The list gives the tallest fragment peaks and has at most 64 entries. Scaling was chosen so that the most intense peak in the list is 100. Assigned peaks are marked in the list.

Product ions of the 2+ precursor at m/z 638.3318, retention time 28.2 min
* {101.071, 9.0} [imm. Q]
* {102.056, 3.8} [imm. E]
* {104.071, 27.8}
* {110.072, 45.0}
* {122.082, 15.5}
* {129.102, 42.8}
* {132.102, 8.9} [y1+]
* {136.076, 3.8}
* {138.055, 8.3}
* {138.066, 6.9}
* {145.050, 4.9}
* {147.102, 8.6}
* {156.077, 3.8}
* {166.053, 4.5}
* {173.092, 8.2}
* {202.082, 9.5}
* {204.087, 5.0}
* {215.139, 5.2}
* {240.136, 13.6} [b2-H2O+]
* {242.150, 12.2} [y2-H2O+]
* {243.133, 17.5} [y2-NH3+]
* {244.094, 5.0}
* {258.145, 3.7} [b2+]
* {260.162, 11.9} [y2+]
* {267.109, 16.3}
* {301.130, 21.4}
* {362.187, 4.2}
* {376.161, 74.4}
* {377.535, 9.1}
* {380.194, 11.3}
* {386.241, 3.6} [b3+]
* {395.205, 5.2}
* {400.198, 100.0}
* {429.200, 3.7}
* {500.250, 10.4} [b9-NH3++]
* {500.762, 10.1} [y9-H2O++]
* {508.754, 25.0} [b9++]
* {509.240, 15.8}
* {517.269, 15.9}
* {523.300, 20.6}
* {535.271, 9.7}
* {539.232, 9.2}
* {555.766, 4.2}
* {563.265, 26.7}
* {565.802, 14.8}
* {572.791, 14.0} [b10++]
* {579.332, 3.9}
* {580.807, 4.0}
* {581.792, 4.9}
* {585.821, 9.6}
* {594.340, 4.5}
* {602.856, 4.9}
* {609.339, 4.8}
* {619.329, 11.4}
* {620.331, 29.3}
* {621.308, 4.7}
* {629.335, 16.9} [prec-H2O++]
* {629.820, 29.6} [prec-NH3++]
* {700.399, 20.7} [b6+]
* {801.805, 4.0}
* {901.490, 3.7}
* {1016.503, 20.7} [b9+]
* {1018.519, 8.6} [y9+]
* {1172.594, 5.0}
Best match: KEKSNISNDQL (confidence 99%)
Theoretical neutral mass: 1274.6466 Da
Precursor error: +1.9 ppm
Bond coverage: 5 of 10
Protein's organism: Homo sapiens

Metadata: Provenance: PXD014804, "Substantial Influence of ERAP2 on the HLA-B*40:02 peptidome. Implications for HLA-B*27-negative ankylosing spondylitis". The analysed material came from Homo sapiens. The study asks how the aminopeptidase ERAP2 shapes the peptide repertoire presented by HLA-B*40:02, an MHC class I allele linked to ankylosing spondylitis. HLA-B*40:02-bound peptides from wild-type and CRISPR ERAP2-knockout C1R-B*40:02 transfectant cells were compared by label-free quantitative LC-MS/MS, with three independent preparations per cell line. HLA class I peptides immunopurified from 1x10^9 cells with W6/32 antibody, eluted with 1% TFA, 5 kDa filtered; Reprosil C18-Aqua capillary column, 180 min 7-40% acetonitrile gradient, Q Exactive Plus data-dependent MS/MS. Sample details: strain: HMy2.C1R transfected with HLA-B*40:02; material: B lymphoblastoid cells; extract: HLA class I-bound peptides (W6/32 immunoaffinity, acid elution). A protease was not used on the sample before the peptides were measured. The fragmentation method was HCD.